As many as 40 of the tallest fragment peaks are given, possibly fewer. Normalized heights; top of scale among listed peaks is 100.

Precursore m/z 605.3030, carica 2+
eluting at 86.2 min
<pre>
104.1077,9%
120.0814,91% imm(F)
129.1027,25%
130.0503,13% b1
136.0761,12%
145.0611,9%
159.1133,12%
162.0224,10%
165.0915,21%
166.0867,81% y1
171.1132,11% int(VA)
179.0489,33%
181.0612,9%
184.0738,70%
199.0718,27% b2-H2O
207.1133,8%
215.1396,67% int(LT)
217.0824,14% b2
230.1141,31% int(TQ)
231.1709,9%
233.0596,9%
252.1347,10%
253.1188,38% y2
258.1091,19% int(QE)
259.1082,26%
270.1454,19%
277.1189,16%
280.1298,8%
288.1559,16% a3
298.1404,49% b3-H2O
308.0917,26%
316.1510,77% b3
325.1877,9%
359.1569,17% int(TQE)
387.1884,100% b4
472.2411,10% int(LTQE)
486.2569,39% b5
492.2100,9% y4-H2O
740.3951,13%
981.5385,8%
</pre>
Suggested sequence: (ac)-SSVAVLTQESF
Certainty: near certain, 99%
Close rivals: none
Elemental formula: C53H84N12O20; Calculated mass: 1208.5925 Da; Bond coverage: 7 of 10; Protein match: Vigilin (Hdlbp, Q8VDJ3); Residues: 2-12; Observed mass: 1208.591 Da

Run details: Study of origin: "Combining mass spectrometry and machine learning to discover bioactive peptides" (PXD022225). The origin of the sample is Mus musculus. Heat-stabilized tissue extracted with 0.5% acetic acid or 6 M urea, 10 kDa MWCO filtration, C8 StageTips, no reduction/alkylation; nano-LC C18 160 min gradient on Q Exactive/QE HF, top6 HCD DDA. The peptides were analyzed without enzymatic digestion. Which fragmentation method? HCD.